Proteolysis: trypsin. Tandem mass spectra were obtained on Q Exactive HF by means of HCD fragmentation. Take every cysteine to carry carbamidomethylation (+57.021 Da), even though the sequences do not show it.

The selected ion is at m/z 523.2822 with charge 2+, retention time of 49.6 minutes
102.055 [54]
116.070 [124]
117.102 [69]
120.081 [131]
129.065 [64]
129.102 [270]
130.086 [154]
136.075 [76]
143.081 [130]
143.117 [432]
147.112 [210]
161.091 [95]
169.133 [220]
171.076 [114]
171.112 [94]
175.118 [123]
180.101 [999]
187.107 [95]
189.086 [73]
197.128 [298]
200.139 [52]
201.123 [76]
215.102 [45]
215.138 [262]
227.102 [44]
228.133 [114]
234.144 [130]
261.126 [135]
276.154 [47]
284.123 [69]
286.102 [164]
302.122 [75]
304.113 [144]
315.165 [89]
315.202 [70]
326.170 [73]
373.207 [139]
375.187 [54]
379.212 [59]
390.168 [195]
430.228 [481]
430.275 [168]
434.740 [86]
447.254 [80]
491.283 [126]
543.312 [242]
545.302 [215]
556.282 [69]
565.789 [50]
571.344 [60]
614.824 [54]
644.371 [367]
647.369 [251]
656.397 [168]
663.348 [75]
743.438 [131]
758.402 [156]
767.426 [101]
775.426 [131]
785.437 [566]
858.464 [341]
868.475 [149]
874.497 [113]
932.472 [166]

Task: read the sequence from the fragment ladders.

Precursor neutral mass is 1044.550 Da (m/z 523.2822, charge state 2+).

The y ions, taken from the C-terminus, build up from water plus a proton (19.018):
y1 147.112: +128.094 = K
y2 276.154: +129.042 = E
y3 373.207: +97.053 = P
y4 430.228: +57.021 = G
y5 543.312: +113.084 = L/I
y6 656.397: +113.085 = L/I
y7 785.437: +129.040 = E
y8 932.472: +147.035 = M(+15.99)
Interval from the last y ion to the full peptide (MH+): 113.09 = L/I

Take a proton (1.007) as the start and read the b series from the N-terminus:
b2 261.126: +260.119 = perhaps L/I + M(+15.99), or P + Y (order unknown)
b3 390.168: +129.042 = E

Calculated mass 1044.553 Da; matched peptide LM[Oxidation]ELLGPEK. Note that the steps do not separate L from I.

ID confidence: 99%
Assignments: 102.055 is imm. E | 129.102 is y1-H2O | 130.086 is y1-NH3 | 147.112 is y1 | 197.128 is b2-CH4SO | 261.126 is b2 | 276.154 is y2 | 284.123 is GPE internal | 326.170 is b3-CH4SO | 373.207 is y3 | 390.168 is b3 | 430.228 is y4 | 491.283 is precursor-CH4SO(2+) | 543.312 is y5 | 656.397 is y6 | 767.426 is y7-H2O | 785.437 is y7 | 868.475 is y8-CH4SO | 932.472 is y8
Another precursor seems to contribute: GIVQSINVSK, charge 2, m/z 522.81; its peaks: 171.112 is b2 | 234.144 is y2 | 447.254 is y4 | 647.369 is y6 | 775.426 is y7 | 874.497 is y8